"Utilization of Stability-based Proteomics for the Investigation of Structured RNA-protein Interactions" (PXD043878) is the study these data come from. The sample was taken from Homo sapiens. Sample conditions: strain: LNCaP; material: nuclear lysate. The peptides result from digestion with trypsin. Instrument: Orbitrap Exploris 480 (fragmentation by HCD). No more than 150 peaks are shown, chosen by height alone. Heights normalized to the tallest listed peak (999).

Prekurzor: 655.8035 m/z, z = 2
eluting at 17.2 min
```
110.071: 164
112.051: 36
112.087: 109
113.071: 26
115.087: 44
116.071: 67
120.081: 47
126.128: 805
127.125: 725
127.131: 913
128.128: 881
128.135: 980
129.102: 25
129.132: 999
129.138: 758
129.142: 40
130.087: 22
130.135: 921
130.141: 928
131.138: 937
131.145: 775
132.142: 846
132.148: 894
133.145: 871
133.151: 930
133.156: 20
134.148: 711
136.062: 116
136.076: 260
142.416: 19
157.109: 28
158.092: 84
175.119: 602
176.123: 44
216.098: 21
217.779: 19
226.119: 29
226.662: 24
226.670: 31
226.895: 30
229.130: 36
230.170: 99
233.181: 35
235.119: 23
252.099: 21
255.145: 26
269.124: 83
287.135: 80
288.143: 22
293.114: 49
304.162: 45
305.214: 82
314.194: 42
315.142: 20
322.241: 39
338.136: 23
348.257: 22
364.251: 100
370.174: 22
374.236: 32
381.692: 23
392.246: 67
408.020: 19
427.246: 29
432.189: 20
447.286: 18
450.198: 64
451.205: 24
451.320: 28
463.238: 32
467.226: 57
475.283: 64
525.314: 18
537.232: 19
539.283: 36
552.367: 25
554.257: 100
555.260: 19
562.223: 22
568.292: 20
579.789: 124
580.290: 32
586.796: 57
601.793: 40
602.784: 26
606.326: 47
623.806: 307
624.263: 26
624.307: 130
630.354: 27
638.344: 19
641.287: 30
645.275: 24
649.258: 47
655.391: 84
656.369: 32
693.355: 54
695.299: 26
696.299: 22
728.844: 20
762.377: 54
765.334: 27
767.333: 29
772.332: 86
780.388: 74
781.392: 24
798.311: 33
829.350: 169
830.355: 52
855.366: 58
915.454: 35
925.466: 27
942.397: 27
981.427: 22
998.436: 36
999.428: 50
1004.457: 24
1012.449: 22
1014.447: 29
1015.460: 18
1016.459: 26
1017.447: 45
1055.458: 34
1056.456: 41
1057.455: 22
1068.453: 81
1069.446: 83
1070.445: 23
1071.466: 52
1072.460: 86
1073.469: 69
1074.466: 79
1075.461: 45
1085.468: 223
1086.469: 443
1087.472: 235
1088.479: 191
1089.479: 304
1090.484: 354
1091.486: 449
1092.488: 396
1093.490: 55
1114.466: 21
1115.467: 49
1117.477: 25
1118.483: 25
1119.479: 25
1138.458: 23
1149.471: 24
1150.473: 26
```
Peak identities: [(175.119, "y1 +R"), (304.162, "y2 +E"), (467.226, "y3 +Y"), (554.257, "y4 +S"), (641.287, "y5 +S"), (772.332, "y6 +M"), (392.246, "b1 +[+304.2071]-S"), (539.283, "b2 +M[+15.9949]"), (157.109, "y1-H2O"), (158.092, "y1-NH3"), (287.135, "y2-NH3"), (450.198, "y3-NH3"), (537.232, "y4-NH3"), (624.263, "y5-NH3"), (855.366, "y7-CH4SO"), (475.283, "b2-CH4SO"), (606.326, "b3-CH4SO"), (693.355, "b4-CH4SO"), (780.388, "b5-CH4SO"), (1118.483, "b7-H2O"), (364.251, "a1"), (623.806, "parent-CH4SO^2"), (338.136, "SSY internal"), (112.087, "imm. R-NH3"), (136.076, "imm. Y"), (305.214, "whole tag"), (126.128, "tag reporter"), (127.125, "tag reporter"), (127.131, "tag reporter"), (128.128, "tag reporter"), (128.135, "tag reporter"), (129.132, "tag reporter"), (129.138, "tag reporter"), (129.142, "tag reporter"), (130.135, "tag reporter"), (130.141, "tag reporter"), (131.138, "tag reporter"), (131.145, "tag reporter"), (132.142, "tag reporter"), (132.148, "tag reporter"), (133.145, "tag reporter"), (133.151, "tag reporter"), (133.156, "tag reporter"), (134.148, "tag reporter"), (176.123, "y1+i"), (451.205, "y3-NH3+i"), (555.260, "y4+i"), (624.307, "parent-CH4SO^2+i"), (781.392, "b5-CH4SO+i"), (1119.479, "b7-H2O+i")]
Potential peptides:
- [+304.2071]-SM[+15.9949]MSSYER [0.99]
Mods: a TMTpro tag on the N-terminus and oxidation on M2; Elemental formula: C47[13C]7H88N12[15N]2O19S2; Precursor error: -3.3 ppm; Matched intensity: 73%; Bonds covered: 7 of 7; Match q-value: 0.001; Taxon: Homo sapiens; Order not shown by the fragments: none